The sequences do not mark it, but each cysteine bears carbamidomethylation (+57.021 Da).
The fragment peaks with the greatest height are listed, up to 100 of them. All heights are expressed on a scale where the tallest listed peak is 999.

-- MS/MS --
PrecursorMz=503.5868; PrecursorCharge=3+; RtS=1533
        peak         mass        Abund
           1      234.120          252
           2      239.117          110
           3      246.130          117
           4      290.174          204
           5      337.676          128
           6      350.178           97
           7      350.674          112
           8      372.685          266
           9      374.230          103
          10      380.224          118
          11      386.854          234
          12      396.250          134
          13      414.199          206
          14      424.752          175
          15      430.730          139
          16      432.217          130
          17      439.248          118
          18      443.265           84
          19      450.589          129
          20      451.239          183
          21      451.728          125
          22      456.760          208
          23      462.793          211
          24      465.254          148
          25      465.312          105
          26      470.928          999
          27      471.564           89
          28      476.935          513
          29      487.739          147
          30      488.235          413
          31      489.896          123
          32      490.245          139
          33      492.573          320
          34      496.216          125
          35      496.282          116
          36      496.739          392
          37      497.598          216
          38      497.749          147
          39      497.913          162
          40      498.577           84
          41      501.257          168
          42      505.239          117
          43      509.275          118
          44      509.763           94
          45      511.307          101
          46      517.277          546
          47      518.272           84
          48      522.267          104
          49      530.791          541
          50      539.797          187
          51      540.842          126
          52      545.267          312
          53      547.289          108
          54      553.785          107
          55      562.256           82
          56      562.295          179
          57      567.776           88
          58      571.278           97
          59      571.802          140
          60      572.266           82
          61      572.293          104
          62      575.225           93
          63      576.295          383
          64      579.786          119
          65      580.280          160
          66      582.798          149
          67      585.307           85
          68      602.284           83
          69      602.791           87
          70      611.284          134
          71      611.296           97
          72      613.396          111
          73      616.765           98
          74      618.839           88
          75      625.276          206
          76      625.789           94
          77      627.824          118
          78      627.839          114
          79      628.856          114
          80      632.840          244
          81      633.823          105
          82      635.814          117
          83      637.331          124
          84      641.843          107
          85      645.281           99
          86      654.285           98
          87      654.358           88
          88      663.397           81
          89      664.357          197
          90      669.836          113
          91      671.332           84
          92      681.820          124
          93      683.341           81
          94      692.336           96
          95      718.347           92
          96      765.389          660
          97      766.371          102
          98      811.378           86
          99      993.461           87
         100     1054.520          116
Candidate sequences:
1. RRT[+79.9663]IHTFPCLK (prob. 99%)
Mods: phosphorylation on T3
Monoisotopic mass: 1507.7483 Da
Intensity explained: 34%
Taxon: Homo sapiens
Peak identities:
372.685 → b5++
396.250 → b3-H3PO4+
414.199 → b6-H2O++
451.728 → y7++
470.928 → parent-H3PO4+++
487.739 → b7-H2O++
488.235 → b7-NH3++
496.282 → b8-H3PO4++
496.739 → b7++
497.913 → parent-NH3+++
517.277 → y4+
545.267 → b8++
576.295 → b9-H3PO4++
616.765 → b9-NH3++
625.276 → b9++
627.839 → y10-H3PO4++
632.840 → b10-H3PO4++
681.820 → b10++
765.389 → y6+

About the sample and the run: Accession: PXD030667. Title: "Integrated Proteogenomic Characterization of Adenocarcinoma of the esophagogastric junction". The specimen is from Homo sapiens. Proteolytic enzyme: trypsin. Acquired on autoflex.